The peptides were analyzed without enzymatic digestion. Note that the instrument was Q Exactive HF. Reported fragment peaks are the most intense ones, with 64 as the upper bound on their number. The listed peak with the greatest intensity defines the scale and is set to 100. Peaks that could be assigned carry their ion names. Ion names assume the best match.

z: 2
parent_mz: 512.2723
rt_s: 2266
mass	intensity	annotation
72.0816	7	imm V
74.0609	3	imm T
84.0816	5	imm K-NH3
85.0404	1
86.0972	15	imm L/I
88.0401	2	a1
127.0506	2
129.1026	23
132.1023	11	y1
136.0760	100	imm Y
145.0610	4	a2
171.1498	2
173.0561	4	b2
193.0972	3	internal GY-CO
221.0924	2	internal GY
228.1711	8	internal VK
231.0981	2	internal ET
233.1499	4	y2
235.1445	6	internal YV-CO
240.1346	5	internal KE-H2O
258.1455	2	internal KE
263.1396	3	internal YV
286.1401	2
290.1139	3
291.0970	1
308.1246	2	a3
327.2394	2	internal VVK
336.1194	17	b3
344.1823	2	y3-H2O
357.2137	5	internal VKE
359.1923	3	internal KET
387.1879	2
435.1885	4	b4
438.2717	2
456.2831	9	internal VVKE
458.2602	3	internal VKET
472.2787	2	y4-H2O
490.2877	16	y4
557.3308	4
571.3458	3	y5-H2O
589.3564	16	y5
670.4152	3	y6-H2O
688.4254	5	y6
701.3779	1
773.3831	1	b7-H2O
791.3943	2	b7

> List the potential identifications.
DGYVVKETI
Assignment confidence: 0.99
Alternatives: none found

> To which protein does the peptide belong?
Ribosomal protein S6 kinase alpha-1 (RPS6KA1, Q15418), residues 416 to 424.

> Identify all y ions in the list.
y1, y2, y4, y5 and y6.